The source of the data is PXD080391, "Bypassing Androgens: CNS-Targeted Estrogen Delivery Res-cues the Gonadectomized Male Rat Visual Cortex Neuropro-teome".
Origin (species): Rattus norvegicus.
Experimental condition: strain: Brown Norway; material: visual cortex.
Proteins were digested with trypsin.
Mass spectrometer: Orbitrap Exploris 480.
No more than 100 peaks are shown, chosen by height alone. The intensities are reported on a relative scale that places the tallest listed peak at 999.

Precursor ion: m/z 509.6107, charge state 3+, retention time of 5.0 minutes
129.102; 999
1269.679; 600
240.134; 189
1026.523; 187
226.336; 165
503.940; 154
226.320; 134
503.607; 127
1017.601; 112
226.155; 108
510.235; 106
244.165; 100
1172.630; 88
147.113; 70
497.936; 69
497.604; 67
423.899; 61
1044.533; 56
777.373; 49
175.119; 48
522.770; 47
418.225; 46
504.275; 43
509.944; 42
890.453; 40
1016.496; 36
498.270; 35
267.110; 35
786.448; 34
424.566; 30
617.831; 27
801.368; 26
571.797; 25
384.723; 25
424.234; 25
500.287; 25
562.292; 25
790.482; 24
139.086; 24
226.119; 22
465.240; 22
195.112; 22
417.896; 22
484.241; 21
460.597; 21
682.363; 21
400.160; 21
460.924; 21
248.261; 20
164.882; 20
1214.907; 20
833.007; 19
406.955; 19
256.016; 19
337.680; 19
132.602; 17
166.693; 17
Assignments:
129.10	y1-H2O
147.11	y1
226.16	y2-H2O
240.13	b2-H2O
244.17	y2
384.72	y6-H2O^2
423.90	y10^3
424.23	y10^3 M+1
424.57	y10^3 M+2
484.24	internal PKEE
503.61	precursor-H2O^3
503.94	precursor-NH3^3
504.28	precursor-NH3^3 M+1
522.77	y8^2
786.45	y6
1026.52	b8
1044.53	y8
1172.63	y9
1269.68	y10
Possible identities:
1. EKPKEEEREKPK [very strong, 99%]
PTMs: none
Explained intensity: 66%
Bond coverage: 7 of 11
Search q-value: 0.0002
Organism: Rattus norvegicus
Neutral mass: 1525.810 Da
Residues whose order the peaks leave open: E1-K2, E7-R8, E9-K10